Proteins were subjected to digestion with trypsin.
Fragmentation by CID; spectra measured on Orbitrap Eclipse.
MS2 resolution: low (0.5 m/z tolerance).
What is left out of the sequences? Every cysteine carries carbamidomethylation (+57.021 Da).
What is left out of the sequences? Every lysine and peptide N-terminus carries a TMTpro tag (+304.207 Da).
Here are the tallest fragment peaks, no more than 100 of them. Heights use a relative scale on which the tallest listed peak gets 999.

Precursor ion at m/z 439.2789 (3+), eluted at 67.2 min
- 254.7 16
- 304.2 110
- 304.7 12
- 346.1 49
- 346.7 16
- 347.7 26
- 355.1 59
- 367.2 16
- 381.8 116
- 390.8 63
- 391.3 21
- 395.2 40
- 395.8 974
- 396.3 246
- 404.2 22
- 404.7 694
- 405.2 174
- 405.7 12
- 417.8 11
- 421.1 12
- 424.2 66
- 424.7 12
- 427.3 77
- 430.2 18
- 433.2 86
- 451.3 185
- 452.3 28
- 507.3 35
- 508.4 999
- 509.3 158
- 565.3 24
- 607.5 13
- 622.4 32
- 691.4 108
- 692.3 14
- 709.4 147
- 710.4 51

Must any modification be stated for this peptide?
None.

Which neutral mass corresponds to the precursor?
The expression (m/z − 1.00728) × 3 evaluates to 1314.815 Da.

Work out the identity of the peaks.
y1 451.3; y2 508.4; y3++ 304.2; y4++ 347.7; b1 452.3; b2 565.3; b3 622.4; b4 709.4; b4++ 355.1; b5++ 404.7; b4-H2O 691.4; b5-H2O++ 395.8; y2 isotope 509.3; b4-H2O isotope 692.3; b4 isotope 710.4

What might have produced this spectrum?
{"FIGSVGK": "very high"}

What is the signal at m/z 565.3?
That peak, m/z 565.3, is b2: the first 2 residues (FI), charge 1+.

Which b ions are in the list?
b1, b2, b3, b4 and b5.